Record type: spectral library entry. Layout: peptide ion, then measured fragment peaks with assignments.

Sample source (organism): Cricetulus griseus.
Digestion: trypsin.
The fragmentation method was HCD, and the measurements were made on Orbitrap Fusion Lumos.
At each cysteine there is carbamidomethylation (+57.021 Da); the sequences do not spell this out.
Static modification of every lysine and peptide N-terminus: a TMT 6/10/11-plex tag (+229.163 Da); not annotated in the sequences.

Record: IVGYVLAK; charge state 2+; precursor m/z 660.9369
mz 120.081 intens 1 / mz 136.076 intens 4 <imm Y> /
mz 173.149 intens 4 / mz 175.119 intens 2 /
mz 175.156 intens 3 / mz 178.261 intens 23 /
mz 186.153 intens 4 / mz 188.159 intens 4 /
mz 221.092 intens 1 <internal GY> / mz 229.167 intens 3 /
mz 230.170 intens 100 <cleaved tag> / mz 230.176 intens 2 /
mz 248.181 intens 5 / mz 275.139 intens 1 /
mz 293.194 intens 2 / mz 315.259 intens 41 <a1> /
mz 320.160 intens 9 <internal VGY> / mz 342.270 intens 3 /
mz 343.255 intens 61 <b1> / mz 376.276 intens 30 <y1> /
mz 391.234 intens 3 / mz 406.277 intens 2 /
mz 414.327 intens 6 <a2> / mz 419.228 intens 3 <internal VGYV> /
mz 433.244 intens 3 <internal GYVL> / mz 442.322 intens 26 <b2> /
mz 447.312 intens 31 <y2> / mz 456.338 intens 2 /
mz 487.292 intens 1 / mz 499.345 intens 21 <b3> /
mz 504.282 intens 2 / mz 524.805 intens 2 /
mz 532.312 intens 1 / mz 534.345 intens 2 /
mz 546.325 intens 1 / mz 560.324 intens 3 /
mz 560.397 intens 32 <y3> / mz 587.381 intens 1 /
mz 608.881 intens 1 / mz 616.864 intens 2 /
mz 634.413 intens 18 / mz 646.383 intens 1 /
mz 651.376 intens 2 / mz 651.929 intens 1 <prec-H2O++> /
mz 674.411 intens 2 / mz 725.432 intens 2 /
mz 733.481 intens 7 <a5> / mz 734.462 intens 2 /
mz 761.476 intens 33 <b5> / mz 820.495 intens 1 /
mz 822.529 intens 9 <y5> / mz 824.500 intens 1 /
mz 846.570 intens 1 <a6> / mz 865.504 intens 2 /
mz 874.560 intens 21 <b6> / mz 879.550 intens 34 <y6> /
mz 945.597 intens 12 <b7> / mz 960.603 intens 1 /
mz 963.606 intens 3 / mz 978.619 intens 41 <y7> /
mz 1091.702 intens 9 / mz 1162.740 intens 16 /
mz 1164.741 intens 13 / mz 1166.747 intens 29
Confidence: very strong